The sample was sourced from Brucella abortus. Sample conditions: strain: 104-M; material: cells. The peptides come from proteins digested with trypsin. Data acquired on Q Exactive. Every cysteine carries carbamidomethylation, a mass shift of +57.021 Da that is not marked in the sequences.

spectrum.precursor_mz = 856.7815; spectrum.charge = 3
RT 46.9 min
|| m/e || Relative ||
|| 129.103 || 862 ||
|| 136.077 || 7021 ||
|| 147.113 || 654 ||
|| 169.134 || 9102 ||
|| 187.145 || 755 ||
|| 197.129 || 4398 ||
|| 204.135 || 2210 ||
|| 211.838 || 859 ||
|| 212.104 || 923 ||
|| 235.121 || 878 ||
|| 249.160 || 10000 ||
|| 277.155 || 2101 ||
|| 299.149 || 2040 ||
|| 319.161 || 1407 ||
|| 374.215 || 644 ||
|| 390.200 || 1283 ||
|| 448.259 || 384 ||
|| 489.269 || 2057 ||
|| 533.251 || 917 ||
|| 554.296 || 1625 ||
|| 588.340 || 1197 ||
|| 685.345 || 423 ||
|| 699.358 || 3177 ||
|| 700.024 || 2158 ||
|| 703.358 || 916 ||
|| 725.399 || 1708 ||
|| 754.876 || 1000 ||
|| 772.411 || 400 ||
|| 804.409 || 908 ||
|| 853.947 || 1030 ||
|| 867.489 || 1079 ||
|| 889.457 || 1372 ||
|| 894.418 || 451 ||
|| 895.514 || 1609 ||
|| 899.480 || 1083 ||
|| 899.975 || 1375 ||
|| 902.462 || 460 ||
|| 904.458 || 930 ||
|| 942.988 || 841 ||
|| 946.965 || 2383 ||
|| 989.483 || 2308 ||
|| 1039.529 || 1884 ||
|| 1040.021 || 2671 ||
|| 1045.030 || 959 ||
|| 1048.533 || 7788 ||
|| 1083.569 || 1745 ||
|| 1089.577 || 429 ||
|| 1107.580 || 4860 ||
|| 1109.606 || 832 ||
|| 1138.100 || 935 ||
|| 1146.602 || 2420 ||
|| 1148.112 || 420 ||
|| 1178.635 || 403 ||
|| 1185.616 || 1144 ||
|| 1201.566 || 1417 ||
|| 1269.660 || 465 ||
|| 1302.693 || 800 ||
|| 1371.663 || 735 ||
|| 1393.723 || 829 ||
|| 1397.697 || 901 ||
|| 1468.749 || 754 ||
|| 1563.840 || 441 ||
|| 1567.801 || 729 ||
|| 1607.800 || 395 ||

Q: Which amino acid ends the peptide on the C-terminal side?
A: K = lysine.

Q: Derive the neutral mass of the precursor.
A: Taking the proton mass 1.00728 off the m/z and then multiplying by 3 gives 2567.323 Da.

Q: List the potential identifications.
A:
- YIPVPNSPHGINTAPDGIHVVAN[Deamidated]GK (99%)

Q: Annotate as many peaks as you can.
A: y1 = 147.113, y2 = 204.135, y3 = 319.161, y4 = 390.200, y5 = 489.269, y6 = 588.340, y7 = 725.399, y9 = 895.514, y9(2+) = 448.259, y11 = 1107.580, y11(2+) = 554.296, y12 = 1178.635, y14 = 1393.723, y16 = 1563.840, y18(2+) = 899.480, y19(2+) = 942.988, y21(2+) = 1048.533, y23(2+) = 1146.602, b2 = 277.155, b3 = 374.215, y1-H2O = 129.103, y11-H2O = 1089.577, y21-H2O(2+) = 1039.529, y21-NH3(2+) = 1040.021, y23-NH3(2+) = 1138.100, a2 = 249.160, PV-CO internal = 169.134, PV internal = 197.129, PN internal = 212.104, PH internal = 235.121, PNSPH internal = 533.251, imm. Y = 136.077, y18(2+) 13C = 899.975

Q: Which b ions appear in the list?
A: b2 and b3.

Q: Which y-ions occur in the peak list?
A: y1, y2, y3, y4, y5, y6, y7, y9, y11, y12, y14, y16, y18, y19, y21 and y23.

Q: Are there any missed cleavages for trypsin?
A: Zero.

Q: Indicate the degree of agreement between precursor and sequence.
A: The calculated m/z comes out at 856.7784, for an error of +3.7 ppm.